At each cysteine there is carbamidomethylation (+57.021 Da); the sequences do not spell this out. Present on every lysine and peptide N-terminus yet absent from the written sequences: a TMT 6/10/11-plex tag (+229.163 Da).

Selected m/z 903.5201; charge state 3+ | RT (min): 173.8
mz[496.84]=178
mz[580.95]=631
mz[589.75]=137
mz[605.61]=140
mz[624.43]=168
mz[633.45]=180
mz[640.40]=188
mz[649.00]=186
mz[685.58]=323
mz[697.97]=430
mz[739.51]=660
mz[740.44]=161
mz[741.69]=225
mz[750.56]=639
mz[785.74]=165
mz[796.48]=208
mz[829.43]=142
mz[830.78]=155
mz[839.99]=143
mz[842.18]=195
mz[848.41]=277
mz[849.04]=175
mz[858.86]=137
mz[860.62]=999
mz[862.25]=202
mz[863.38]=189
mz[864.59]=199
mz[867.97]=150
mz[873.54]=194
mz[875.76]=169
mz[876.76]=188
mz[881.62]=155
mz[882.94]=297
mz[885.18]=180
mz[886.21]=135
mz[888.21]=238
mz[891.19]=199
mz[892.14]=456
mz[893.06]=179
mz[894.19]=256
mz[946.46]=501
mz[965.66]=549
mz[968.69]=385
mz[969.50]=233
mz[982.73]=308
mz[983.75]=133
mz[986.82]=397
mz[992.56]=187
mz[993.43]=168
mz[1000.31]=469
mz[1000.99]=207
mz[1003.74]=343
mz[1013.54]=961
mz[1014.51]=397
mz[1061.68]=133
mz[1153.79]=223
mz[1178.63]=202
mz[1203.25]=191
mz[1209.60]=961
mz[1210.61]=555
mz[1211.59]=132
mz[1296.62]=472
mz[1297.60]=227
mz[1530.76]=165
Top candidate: SPLLVGPVSVSFSPVPSLAEIVER
Confidence in the match: good
Modifications: only the fixed ones
Elemental formula: C122[13C]4H207N28[15N]O36
Monoisotopic mass: 2707.5363 Da
Precursor mass error: +0.8 ppm
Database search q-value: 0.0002
Source protein: Beta-1,4-galactosyltransferase 3 (B4GALT3, O60512)
Location: 81-104
Species: Homo sapiens
Residues whose order the peaks leave open: S1-L4, P7-V8, S9-V10, S11-F12, P14-V15, P16-S17, L18-I21, E23-R24
Fragment matches: 640.40 is b4, 649.00 is y12++, 697.97 is b12-H2O++, 739.51 is b5, 740.44 is b5 13C, 750.56 is b13++, 796.48 is b6, 829.43 is y7, 848.41 is b15++, 858.86 is y16++, 888.21 is b16-H2O++, 992.56 is b8, 1013.54 is y9, 1014.51 is y9 13C, 1061.68 is b9-H2O, 1153.79 is b21++, 1178.63 is b10, 1203.25 is b22++, 1209.60 is y11, 1210.61 is y11 13C, 1296.62 is y12, 1297.60 is y12 13C, 1530.76 is y14

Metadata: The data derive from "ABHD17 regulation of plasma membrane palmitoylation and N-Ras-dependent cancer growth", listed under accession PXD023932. Source species: Homo sapiens. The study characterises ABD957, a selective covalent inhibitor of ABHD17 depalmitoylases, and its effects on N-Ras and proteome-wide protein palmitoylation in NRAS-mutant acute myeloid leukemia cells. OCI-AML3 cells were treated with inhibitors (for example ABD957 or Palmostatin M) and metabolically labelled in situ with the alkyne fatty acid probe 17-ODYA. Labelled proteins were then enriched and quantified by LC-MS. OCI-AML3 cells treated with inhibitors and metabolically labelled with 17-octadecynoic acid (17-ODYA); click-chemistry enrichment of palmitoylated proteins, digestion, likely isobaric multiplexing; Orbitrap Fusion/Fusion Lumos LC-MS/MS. Sample details: strain: OCI-AML3; material: cells. Peptides were produced with trypsin as the protease. Fragmentation | CID. Expect fragment mass errors of up to 0.5 m/z.